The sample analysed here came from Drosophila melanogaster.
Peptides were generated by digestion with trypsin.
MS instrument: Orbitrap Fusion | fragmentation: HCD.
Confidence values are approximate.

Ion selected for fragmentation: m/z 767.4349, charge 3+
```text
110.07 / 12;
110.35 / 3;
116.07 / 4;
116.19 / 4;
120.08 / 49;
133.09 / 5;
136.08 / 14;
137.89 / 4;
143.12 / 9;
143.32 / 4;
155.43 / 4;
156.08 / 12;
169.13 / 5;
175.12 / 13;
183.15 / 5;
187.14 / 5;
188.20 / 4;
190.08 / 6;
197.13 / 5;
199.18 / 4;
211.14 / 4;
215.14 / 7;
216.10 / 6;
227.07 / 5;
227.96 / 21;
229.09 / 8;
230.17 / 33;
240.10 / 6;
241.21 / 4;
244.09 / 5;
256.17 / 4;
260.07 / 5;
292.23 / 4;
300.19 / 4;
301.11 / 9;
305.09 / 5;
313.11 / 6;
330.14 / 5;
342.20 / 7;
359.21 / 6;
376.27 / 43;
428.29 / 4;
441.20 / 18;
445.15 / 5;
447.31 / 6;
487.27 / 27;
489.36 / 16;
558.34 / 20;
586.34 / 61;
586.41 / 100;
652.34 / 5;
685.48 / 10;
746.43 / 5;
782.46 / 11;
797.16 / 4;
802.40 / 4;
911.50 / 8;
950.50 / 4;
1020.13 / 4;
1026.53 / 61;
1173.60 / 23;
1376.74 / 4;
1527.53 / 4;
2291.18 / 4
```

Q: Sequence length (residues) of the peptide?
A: The peptide is 16 residues long.

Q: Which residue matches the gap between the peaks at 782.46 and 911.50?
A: The peaks are 129.04 apart, matching glutamate (E) with residue mass 129.04.

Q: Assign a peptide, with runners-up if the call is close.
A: (+229.16)-EQVPVEDFITNNVPIK(+229.16)
Estimated probability: 99%

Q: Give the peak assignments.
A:
* 586.41 = y3
* 586.34 = b3
* 1026.53 = b7
* 120.08 = imm(F)
* 376.27 = y1
* 230.17 = tag ion
* 487.27 = b2
* 1173.60 = b8
* 558.34 = a3
* 441.20 = int. PVED
* 489.36 = y2
* 782.46 = b5
* 685.48 = y4
* 911.50 = b6
* 229.09 = int. NN
* 215.14 = int. IT
* 359.21 = b1
* 216.10 = int. TN
* 169.13 = int. VP-CO
* 197.13 = int. VP
* 187.14 = int. IT-CO
* 330.14 = int. TNN
* 183.15 = int. PI-CO
* 211.14 = int. PI